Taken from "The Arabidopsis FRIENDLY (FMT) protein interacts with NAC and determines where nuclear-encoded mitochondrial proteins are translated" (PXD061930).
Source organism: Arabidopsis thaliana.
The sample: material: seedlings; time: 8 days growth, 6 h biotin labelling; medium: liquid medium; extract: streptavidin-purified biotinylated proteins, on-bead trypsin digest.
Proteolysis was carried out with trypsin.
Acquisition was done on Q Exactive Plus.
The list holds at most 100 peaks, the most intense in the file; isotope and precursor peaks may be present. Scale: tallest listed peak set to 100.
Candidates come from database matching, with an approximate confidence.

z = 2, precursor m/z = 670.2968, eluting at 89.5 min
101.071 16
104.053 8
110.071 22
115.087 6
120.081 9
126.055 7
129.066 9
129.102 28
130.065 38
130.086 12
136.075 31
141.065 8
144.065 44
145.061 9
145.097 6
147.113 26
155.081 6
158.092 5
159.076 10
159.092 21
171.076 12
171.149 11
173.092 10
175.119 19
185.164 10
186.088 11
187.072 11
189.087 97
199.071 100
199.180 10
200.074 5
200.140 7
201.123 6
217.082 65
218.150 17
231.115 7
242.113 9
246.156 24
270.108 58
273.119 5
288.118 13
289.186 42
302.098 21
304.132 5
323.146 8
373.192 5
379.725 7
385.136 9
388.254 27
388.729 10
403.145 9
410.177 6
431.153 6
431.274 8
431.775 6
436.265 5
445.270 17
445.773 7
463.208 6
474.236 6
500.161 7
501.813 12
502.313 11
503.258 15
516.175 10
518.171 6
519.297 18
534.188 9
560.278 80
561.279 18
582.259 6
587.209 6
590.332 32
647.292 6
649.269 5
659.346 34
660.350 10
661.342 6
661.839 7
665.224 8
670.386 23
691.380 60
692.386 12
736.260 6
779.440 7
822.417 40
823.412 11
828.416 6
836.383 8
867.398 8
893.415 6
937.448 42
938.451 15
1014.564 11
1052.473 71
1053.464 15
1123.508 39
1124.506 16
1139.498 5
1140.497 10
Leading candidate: DTADDMTAMVAAK
Estimated probability: 0.99
Chemical formula: C53H90N14O22S2; Precursor error: -0.4 ppm; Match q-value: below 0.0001; Precursor neutral mass: 1338.579 Da; Order not fixed by the main ion series: D1-T2
Assigned peaks: b2-H2O (199.071); a2 (189.087); y10 (1052.473); b2 (217.082); y7 (691.380); b3-H2O (270.108); y3 (289.186); y9 (937.448); y8 (822.417); y11 (1123.508); y6 (590.332); y1-H2O (129.102); y4 (388.254); y1 (147.113); int(ADD) (302.098); y5 (519.297); y2 (218.150); y11 iso1 (1124.506); y9 iso1 (938.451); b3 (288.118); y7 iso1 (692.386); y1-NH3 (130.086); int(AD) (187.072); int(TA) (173.092); int(AD-CO) (159.076); b4 (403.145); b4-H2O (385.136); Imm-M (104.053); int(MV) (231.115); y2-H2O (200.140); b5-H2O (500.161); int(TA-CO) (145.097); int(TA-H2O) (155.081); b5 (518.171); y2-NH3 (201.123); int(MTA) (304.132); b2-H2O iso1 (200.074); int(AMVA) (373.192)